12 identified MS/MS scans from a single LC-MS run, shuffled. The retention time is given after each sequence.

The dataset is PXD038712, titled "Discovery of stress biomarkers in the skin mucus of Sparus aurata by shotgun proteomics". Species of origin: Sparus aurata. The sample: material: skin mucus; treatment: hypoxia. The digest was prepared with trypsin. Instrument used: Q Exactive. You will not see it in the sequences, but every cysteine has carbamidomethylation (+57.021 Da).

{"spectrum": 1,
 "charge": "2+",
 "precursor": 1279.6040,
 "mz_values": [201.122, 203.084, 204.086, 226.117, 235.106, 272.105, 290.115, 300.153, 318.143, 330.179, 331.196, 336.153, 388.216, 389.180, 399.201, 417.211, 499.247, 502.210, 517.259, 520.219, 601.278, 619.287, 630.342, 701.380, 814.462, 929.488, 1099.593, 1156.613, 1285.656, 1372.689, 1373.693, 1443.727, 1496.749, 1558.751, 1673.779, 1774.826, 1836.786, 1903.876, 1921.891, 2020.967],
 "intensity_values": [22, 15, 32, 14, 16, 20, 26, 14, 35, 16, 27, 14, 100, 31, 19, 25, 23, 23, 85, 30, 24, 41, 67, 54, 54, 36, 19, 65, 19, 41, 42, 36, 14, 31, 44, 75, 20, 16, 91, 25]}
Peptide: MASFTVFTDDASEGGLDLAIEGPSK - firm
Peaks accounted for: 201.122 int. TV, 203.084 b2, 235.106 int. SF, 272.105 b3-H2O, 290.115 b3, 300.153 int. DLA, 318.143 int. SFT-H2O, 331.196 y3, 336.153 int. SFT, 388.216 y4, 499.247 y5-H2O, 517.259 y5, 520.219 b5-H2O, 619.287 b6-H2O, 630.342 y6, 701.380 y7, 814.462 y8, 929.488 y9, 1099.593 y11, 1156.613 y12, 1285.656 y13, 1372.689 y14, 1373.693 y14 iso1, 1443.727 y15, 1558.751 y16, 1673.779 y17, 1774.826 y18, 1903.876 y19-H2O, 1921.891 y19, 2020.967 y20
Eluted at 144.0 min

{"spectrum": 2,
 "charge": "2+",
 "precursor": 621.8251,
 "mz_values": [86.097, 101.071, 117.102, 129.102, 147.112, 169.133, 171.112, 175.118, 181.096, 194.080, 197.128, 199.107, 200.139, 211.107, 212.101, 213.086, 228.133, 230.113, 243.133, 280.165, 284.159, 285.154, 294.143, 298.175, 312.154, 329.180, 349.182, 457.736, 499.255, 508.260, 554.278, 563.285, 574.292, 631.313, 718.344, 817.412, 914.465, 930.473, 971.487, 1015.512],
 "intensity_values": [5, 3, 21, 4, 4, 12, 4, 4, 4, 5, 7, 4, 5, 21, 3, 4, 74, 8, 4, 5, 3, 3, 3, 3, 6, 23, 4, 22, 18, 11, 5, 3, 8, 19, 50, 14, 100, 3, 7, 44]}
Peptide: VQTPVSGPQSSR - firm
Peaks accounted for: 101.071 imm. Q, 169.133 int. PV-CO, 171.112 int. TP-CO, 175.118 y1, 181.096 int. TP-H2O, 197.128 int. PV, 199.107 int. TP, 200.139 a2, 211.107 b2-NH3, 212.101 int. QT-H2O, 228.133 b2, 230.113 int. QT, 280.165 int. TPV-H2O, 284.159 int. PVS, 298.175 int. TPV, 312.154 b3-NH3, 329.180 b3, 349.182 y3, 457.736 y9++, 499.255 y10-H2O++, 508.260 y10++, 563.285 y11-H2O++, 574.292 y5, 631.313 y6, 718.344 y7, 817.412 y8, 914.465 y9, 1015.512 y10
Eluted at 23.4 min

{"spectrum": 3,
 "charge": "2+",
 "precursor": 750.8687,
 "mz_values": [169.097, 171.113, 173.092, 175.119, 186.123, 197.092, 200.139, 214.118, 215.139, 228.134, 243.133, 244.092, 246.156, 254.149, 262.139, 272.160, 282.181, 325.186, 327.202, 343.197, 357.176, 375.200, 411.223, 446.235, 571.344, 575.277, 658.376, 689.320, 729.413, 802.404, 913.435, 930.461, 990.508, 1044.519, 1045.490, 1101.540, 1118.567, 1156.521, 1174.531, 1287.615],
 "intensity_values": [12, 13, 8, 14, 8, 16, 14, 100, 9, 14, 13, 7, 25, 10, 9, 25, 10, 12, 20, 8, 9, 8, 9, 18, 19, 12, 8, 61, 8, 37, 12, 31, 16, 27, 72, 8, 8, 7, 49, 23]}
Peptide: VNLEDQINEAEAR - firm
Peaks accounted for: 175.119 y1, 186.123 a2, 197.092 b2-NH3, 200.139 int. NL-CO, 214.118 b2, 215.139 int. LE-CO, 228.134 int. NL, 243.133 int. LE, 244.092 int. DQ, 246.156 y2, 327.202 b3, 357.176 int. NLE, 375.200 y3, 446.235 y4, 575.277 y5, 689.320 y6, 802.404 y7, 913.435 y8-NH3, 930.461 y8, 1045.490 y9, 1156.521 y10-H2O, 1174.531 y10, 1287.615 y11
Likely co-fragmented peptide: VATALGEEASPLVDK, 2+, precursor 750.40. Ions: 171.113 b2, 262.139 y2, 272.160 b3, 343.197 b4, 571.344 y5, 658.376 y6, 729.413 y7, 1044.519 y10
Eluted at 72.8 min

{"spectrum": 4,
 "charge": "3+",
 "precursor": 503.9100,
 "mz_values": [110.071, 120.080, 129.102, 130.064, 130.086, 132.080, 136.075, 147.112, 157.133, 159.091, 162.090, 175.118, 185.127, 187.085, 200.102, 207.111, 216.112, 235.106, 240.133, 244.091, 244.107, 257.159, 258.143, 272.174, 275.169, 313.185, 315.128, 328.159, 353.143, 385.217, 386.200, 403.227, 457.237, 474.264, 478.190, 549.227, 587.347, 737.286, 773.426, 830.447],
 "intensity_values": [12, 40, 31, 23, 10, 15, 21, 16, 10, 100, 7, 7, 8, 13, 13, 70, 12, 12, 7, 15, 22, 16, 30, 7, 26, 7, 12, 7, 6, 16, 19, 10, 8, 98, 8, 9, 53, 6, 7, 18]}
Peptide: SFQDAMGWIAQQK - firm
Peaks accounted for: 120.080 imm. F, 129.102 y1-H2O, 130.086 y1-NH3, 147.112 y1, 157.133 int. IA-CO, 159.091 imm. W, 185.127 int. IA, 200.102 int. AQ, 207.111 a2, 216.112 int. GW-CO, 235.106 b2, 244.091 int. QD, 244.107 int. GW, 257.159 y2-H2O, 258.143 y2-NH3, 275.169 y2, 313.185 int. IAQ, 315.128 int. QDA, 328.159 int. AQQ, 385.217 y3-H2O, 386.200 y3-NH3, 403.227 y3, 457.237 y4-NH3, 474.264 y4, 478.190 b4, 549.227 b5, 587.347 y5, 737.286 b7, 773.426 y6, 830.447 y7
Eluted at 120.7 min

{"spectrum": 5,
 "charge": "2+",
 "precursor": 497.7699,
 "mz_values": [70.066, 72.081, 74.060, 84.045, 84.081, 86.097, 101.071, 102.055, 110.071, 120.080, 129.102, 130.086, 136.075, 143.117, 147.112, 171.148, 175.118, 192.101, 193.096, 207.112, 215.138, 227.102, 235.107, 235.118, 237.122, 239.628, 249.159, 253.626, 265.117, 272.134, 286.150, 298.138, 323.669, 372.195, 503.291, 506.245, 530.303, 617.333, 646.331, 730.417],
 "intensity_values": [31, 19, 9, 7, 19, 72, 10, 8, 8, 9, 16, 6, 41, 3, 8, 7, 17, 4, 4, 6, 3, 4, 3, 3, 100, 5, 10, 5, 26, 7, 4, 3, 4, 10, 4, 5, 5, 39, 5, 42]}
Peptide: TYISNLQR - firm
Peaks accounted for: 74.060 a1, 84.045 imm. Q-NH3, 86.097 imm. L/I, 101.071 imm. Q, 136.075 imm. Y, 175.118 y1, 237.122 a2, 265.117 b2, 286.150 y2-NH3, 530.303 y4, 617.333 y5, 730.417 y6
Eluted at 38.4 min

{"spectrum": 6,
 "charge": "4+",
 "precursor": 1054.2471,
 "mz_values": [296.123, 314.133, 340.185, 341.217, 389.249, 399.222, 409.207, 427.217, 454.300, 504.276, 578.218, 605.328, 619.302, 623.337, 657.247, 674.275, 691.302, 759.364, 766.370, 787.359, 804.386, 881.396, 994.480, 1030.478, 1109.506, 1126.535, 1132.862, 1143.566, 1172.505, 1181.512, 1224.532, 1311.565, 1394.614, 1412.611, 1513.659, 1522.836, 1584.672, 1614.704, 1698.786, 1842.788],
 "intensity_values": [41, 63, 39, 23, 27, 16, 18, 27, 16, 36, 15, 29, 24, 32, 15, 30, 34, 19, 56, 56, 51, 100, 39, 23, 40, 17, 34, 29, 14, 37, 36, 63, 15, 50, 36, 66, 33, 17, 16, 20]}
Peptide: IYDNNALPELPSVPDTLPTSSFGGNTTTSDDIDFDDLTR - firm
Peaks accounted for: 296.123 int. PDT-H2O, 314.133 int. PDT, 340.185 int. LPE, 389.249 y3, 399.222 int. LPTS, 427.217 int. ELPS, 504.276 y4, 619.302 y5, 623.337 int. PELPSV, 674.275 b6-NH3, 691.302 b6, 766.370 y6, 787.359 b7-NH3, 804.386 b7, 881.396 y7, 994.480 y8, 1030.478 b9, 1109.506 y9, 1126.535 b10-NH3, 1143.566 b10, 1172.505 y22-H2O++, 1181.512 y22++, 1224.532 y10, 1311.565 y11, 1394.614 y26++, 1412.611 y12, 1513.659 y13, 1614.704 y14, 1842.788 y17
Eluted at 146.5 min

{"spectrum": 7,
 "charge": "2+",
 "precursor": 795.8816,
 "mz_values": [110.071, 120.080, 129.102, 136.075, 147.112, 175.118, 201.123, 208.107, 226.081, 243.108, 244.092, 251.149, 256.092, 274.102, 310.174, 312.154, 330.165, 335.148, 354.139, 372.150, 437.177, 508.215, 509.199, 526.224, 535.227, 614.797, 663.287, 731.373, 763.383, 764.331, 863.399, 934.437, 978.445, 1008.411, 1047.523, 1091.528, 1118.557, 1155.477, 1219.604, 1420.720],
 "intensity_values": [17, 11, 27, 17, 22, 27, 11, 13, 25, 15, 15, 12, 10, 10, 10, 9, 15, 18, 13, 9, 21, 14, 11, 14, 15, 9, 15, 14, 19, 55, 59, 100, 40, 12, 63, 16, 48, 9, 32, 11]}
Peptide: ENQTALAVTQAECR - firm
Peaks accounted for: 175.118 y1, 201.123 int. VT, 226.081 b2-H2O, 243.108 int. NQ, 244.092 b2, 335.148 y2, 354.139 b3-H2O, 372.150 b3, 526.224 b5-H2O, 535.227 y4, 663.287 y5, 764.331 y6, 863.399 y7, 934.437 y8, 1047.523 y9, 1118.557 y10, 1219.604 y11
Eluted at 45.6 min

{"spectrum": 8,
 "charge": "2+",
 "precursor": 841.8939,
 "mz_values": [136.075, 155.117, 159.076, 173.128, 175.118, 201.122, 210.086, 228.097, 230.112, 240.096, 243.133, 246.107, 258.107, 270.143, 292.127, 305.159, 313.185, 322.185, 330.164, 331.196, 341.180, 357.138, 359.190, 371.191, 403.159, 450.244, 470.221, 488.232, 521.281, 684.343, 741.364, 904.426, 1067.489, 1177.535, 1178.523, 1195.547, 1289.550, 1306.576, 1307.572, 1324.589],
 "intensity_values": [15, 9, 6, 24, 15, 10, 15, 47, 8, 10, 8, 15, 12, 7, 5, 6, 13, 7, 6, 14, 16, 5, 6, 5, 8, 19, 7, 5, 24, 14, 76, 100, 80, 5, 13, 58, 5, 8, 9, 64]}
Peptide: ASSIEQYYGYAGAFR - firm
Peaks accounted for: 136.075 imm. Y, 159.076 b2, 173.128 int. SI-CO, 175.118 y1, 201.122 int. SI, 228.097 b3-H2O, 230.112 int. EQ-CO, 240.096 int. EQ-H2O, 243.133 int. IE, 246.107 b3, 258.107 int. EQ, 292.127 int. QY, 305.159 y2-NH3, 322.185 y2, 330.164 int. SIE, 331.196 a4, 341.180 b4-H2O, 359.190 b4, 371.191 int. IEQ, 450.244 y4, 470.221 b5-H2O, 488.232 b5, 521.281 y5, 684.343 y6, 741.364 y7, 904.426 y8, 1067.489 y9, 1178.523 y10-NH3, 1195.547 y10, 1306.576 y11-H2O, 1307.572 y11-NH3, 1324.589 y11
Eluted at 106.2 min

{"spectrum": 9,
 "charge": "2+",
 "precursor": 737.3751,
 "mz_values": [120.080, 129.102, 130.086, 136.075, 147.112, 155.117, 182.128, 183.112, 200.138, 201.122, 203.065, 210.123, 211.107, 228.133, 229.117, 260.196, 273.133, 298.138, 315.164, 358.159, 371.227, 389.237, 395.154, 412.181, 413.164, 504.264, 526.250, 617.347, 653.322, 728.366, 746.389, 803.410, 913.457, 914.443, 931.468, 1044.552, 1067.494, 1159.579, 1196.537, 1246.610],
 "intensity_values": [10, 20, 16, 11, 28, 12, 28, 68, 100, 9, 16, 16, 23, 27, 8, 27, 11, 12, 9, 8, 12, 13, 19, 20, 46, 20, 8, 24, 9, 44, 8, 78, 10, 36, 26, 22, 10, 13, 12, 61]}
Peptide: QVSDLQGELDELK - firm
Peaks accounted for: 129.102 y1-H2O, 130.086 y1-NH3, 147.112 y1, 200.138 a2, 201.122 int. DL-CO, 203.065 int. SD, 210.123 b2-H2O, 211.107 b2-NH3, 228.133 b2, 229.117 int. DL, 260.196 y2, 298.138 b3-NH3, 315.164 b3, 358.159 int. ELD, 371.227 y3-H2O, 389.237 y3, 412.181 b4-H2O, 413.164 b4-NH3, 504.264 y4, 526.250 b5-NH3, 617.347 y5, 653.322 b6-H2O, 746.389 y6, 803.410 y7, 913.457 y8-H2O, 914.443 y8-NH3, 931.468 y8, 1044.552 y9, 1067.494 b10-H2O, 1159.579 y10, 1196.537 b11-H2O, 1246.610 y11
Eluted at 96.6 min

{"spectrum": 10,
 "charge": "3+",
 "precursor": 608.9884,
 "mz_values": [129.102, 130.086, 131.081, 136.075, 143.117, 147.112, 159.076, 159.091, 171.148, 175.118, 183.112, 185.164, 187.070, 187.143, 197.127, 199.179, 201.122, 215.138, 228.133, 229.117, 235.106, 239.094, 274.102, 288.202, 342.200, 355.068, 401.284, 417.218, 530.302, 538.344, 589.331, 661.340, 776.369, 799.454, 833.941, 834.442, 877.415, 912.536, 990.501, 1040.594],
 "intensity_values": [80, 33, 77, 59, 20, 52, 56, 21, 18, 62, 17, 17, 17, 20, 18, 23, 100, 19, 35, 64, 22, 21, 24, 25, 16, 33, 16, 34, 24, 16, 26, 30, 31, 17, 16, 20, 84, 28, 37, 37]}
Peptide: SADFNLHQLNFHLLR - firm
Peaks accounted for: 131.081 a2, 159.076 b2, 175.118 y1, 274.102 b3, 288.202 y2, 401.284 y3, 538.344 y4, 589.331 y9++, 799.454 y6, 833.941 y13++, 834.442 y13++ iso1, 912.536 y7, 1040.594 y8
Eluted at 135.1 min

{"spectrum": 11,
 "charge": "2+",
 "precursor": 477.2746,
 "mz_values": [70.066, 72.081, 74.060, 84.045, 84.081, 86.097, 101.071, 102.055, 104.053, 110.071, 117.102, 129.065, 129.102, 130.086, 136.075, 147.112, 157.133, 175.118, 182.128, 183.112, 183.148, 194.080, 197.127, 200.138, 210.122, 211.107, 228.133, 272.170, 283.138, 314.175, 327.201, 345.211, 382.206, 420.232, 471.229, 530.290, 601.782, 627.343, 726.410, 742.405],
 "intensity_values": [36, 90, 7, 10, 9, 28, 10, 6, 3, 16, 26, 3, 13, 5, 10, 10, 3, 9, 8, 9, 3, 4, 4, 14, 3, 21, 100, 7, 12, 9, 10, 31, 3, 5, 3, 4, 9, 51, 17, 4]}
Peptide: VQVPGQPTK - firm
Peaks accounted for: 70.066 imm. P, 72.081 imm. V, 74.060 imm. T, 84.045 imm. Q-NH3, 84.081 imm. K-NH3, 101.071 imm. Q, 129.102 y1-H2O, 130.086 y1-NH3, 147.112 y1, 197.127 int. VP, 200.138 a2, 210.122 b2-H2O, 211.107 b2-NH3, 228.133 b2, 283.138 int. PGQ, 314.175 y6++, 327.201 b3, 345.211 y3, 382.206 int. QVPG, 530.290 y5, 627.343 y6, 726.410 y7
Eluted at 24.3 min

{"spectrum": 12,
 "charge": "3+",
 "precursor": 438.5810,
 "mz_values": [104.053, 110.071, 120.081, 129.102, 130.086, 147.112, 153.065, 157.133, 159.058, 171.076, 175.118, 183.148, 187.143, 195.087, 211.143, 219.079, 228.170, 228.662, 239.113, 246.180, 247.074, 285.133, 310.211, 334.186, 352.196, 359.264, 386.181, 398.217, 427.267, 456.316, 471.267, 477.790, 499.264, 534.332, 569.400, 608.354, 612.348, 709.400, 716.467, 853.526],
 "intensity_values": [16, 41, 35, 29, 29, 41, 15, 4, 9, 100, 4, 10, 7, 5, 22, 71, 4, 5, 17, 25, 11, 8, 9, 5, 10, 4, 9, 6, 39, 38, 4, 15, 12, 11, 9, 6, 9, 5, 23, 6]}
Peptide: DMLTHFLPLVK - firm
Peaks accounted for: 104.053 imm. M, 110.071 imm. H, 120.081 imm. F, 129.102 y1-H2O, 130.086 y1-NH3, 147.112 y1, 183.148 int. LP-CO, 211.143 int. LP, 219.079 a2, 228.170 y2-H2O, 228.662 y4++, 239.113 int. TH, 246.180 y2, 247.074 b2, 285.133 int. HF, 310.211 int. PLV, 334.186 int. LTH-H2O, 352.196 int. LTH, 359.264 y3, 386.181 int. THF, 398.217 int. HFL, 427.267 y7++, 456.316 y4, 477.790 y8++, 499.264 int. LTHF, 534.332 y9++, 569.400 y5, 716.467 y6, 853.526 y7
Eluted at 141.3 min